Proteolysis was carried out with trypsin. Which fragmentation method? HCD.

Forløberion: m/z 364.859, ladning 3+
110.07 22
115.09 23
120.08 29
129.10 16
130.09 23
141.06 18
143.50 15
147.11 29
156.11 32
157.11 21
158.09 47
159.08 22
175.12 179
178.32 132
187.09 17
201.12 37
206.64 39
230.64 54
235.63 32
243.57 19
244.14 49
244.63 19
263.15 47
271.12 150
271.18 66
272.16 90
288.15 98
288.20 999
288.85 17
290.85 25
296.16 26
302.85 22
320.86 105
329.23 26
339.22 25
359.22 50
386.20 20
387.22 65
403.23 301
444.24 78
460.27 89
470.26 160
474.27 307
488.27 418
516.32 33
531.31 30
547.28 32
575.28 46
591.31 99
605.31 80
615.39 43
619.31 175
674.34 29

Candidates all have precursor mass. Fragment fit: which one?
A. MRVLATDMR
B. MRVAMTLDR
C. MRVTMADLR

C; MRVTMADLR.

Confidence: 0.99
Peak labels:
y1-H2O 157.11
y1-NH3 158.09
y1 175.12
VT internal 201.12
b4-H2O²⁺ 235.63
b4²⁺ 244.63
b2-NH3 271.12
y2-NH3 271.18
b2 288.15
y2 288.20
a3 359.22
y3-NH3 386.20
b3 387.22
y3 403.23
a4 460.27
b4-H2O 470.26
y4 474.27
b4 488.27
a5 591.31
y5 605.31
b5 619.31